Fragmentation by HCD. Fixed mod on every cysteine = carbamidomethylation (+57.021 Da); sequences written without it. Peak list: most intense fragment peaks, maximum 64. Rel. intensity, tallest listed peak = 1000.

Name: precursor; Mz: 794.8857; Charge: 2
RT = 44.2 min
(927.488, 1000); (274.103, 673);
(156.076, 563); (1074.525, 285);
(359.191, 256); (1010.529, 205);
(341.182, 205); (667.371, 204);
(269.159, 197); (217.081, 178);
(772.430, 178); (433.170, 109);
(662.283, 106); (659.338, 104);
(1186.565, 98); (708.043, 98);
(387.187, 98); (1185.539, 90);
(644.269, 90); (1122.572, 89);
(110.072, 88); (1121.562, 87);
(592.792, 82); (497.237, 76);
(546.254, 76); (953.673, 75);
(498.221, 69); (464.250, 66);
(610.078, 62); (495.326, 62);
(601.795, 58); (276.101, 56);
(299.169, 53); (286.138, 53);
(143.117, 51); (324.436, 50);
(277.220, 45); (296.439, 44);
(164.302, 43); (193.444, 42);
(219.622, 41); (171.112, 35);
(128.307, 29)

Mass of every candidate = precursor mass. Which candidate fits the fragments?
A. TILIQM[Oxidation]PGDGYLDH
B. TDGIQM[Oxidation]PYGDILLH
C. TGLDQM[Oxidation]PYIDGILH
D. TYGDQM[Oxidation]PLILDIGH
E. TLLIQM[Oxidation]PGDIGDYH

B
Matched ions (b and y): 1 for A, 12 for B, 9 for C, 2 for D and 1 for E.

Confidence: 99%
Labelled peaks: 110.07 (imm(H)), 143.12 (internal-GI-CO), 156.08 (y(1)), 171.11 (internal-GI), 217.08 (b(2)), 269.16 (y(2)), 274.10 (b(3)), 276.10 (internal-QM[Oxidation]), 286.14 (internal-DGI), 299.17 (internal-GIQ), 359.19 (a(4)), 387.19 (b(4)), 433.17 (internal-PYGD), 464.25 (y(8)(2+)), 495.33 (y(4)), 497.24 (b(5)-H2O), 498.22 (b(5)-NH3), 546.25 (internal-PYGDI), 592.79 (y(10)-H2O(2+)), 601.80 (y(10)(2+)), 644.27 (b(6)-H2O), 659.34 (internal-PYGDIL), 662.28 (b(6)), 667.37 (y(6)), 927.49 (y(8)), 1010.53 (y(9)-CH4SO), 1074.53 (y(9))